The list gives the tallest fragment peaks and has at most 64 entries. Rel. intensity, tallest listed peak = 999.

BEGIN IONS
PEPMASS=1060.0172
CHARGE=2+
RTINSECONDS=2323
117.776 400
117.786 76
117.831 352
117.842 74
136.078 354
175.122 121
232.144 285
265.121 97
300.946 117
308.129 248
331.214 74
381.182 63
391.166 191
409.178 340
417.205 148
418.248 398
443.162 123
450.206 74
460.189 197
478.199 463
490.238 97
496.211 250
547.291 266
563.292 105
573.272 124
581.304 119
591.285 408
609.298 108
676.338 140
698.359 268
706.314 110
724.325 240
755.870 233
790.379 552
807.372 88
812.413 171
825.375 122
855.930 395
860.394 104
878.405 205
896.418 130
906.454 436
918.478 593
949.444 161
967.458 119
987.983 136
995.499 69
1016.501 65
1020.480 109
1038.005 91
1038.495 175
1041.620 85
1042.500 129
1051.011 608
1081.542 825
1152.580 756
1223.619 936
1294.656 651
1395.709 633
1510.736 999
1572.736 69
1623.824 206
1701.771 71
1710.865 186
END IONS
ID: SGYTSIDTAAAYKNEESVGR
Estimated confidence: very strong, 99%
Modifications: none; Calculated mass: 2117.9865 Da; Precursor mass error: +15.7 ppm; Bonds covered: 19 of 19; Measured neutral mass: 2118.020 Da; Residues whose order the peaks leave open: none
Matched peaks: [(136.078, "imm. Y"), (175.122, "y1"), (232.144, "y2"), (265.121, "internal YT"), (308.129, "b3"), (331.214, "y3"), (381.182, "a4"), (391.166, "b4-H2O"), (409.178, "b4"), (417.205, "internal TSID"), (418.248, "y4"), (478.199, "b5-H2O"), (496.211, "b5"), (547.291, "y5"), (581.304, "a6"), (591.285, "b6-H2O"), (609.298, "b6"), (676.338, "y6"), (698.359, "y13^2"), (706.314, "b7-H2O"), (724.325, "b7"), (755.870, "y14^2"), (790.379, "y7"), (807.372, "b8-H2O"), (812.413, "y15^2"), (825.375, "b8"), (855.930, "y16^2"), (878.405, "b9-H2O"), (896.418, "b9"), (906.454, "y17^2"), (918.478, "y8"), (949.444, "b10-H2O"), (967.458, "b10"), (987.983, "y18^2"), (1016.501, "y19^2"), (1020.480, "b11-H2O"), (1038.495, "b11"), (1051.011, "prec-H2O^2"), (1081.542, "y9"), (1152.580, "y10"), (1223.619, "y11"), (1294.656, "y12"), (1395.709, "y13"), (1510.736, "y14"), (1572.736, "b15"), (1623.824, "y15"), (1701.771, "b16"), (1710.865, "y16")]

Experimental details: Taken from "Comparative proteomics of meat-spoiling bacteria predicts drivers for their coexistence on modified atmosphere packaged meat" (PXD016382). Experimental condition: material: bacterial cells; medium: meat simulation medium; time: exponential growth phase. The protease used was trypsin. MS instrument: Q Exactive HF-X | fragmentation: HCD.